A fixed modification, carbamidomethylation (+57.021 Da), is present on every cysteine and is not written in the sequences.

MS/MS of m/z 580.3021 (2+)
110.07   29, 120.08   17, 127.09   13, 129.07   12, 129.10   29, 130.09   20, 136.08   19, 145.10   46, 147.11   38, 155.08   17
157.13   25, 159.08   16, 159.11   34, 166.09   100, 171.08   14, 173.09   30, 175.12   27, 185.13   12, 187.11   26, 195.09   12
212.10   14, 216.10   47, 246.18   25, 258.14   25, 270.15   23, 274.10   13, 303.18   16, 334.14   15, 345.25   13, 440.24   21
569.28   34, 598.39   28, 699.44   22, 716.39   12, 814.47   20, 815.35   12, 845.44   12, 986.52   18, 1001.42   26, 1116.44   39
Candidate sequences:
  TNVELNQDVK (99%)
Formula: C48H82N14O19
Calculated mass: 1158.5881 Da
Precursor mass error: +1.4 ppm
Share of listed intensity explained: 19%
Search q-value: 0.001
Measured neutral mass: 1158.590 Da
Order taken from the database: T1-N2, L5-D8
Explained peaks:
110.07   29 <?>, 120.08   17 <?>, 127.09   13 <?>, 129.07   12 <?>, 129.10   29 <y1-18>, 130.09   20 <y1-17>, 136.08   19 <?>, 145.10   46 <?>, 147.11   38 <y1>, 155.08   17 <?>
157.13   25 <?>, 159.08   16 <?>, 159.11   34 <?>, 166.09   100 <?>, 171.08   14 <?>, 173.09   30 <?>, 175.12   27 <?>, 185.13   12 <?>, 187.11   26 <?>, 195.09   12 <?>
212.10   14 <?>, 216.10   47 <b2>, 246.18   25 <y2>, 258.14   25 <?>, 270.15   23 <?>, 274.10   13 <?>, 303.18   16 <?>, 334.14   15 <?>, 345.25   13 <?>, 440.24   21 <?>
569.28   34 <?>, 598.39   28 <?>, 699.44   22 <?>, 716.39   12 <y6>, 814.47   20 <?>, 815.35   12 <?>, 845.44   12 <y7>, 986.52   18 <?>, 1001.42   26 <?>, 1116.44   39 <?>

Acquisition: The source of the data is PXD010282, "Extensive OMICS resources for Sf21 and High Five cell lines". Organisms in this study: Spodoptera frugiperda and Trichoplusia ni. Sample conditions: strain: Sf21; material: cells; extract: tryptic peptides, high pH reversed-phase prefractionated; method: MaxQuant Andromeda peak list, HCD FTMS. Proteins were proteolysed with trypsin. Processing: isotope clusters collapsed and converted to charge 1; other peaks left as measured.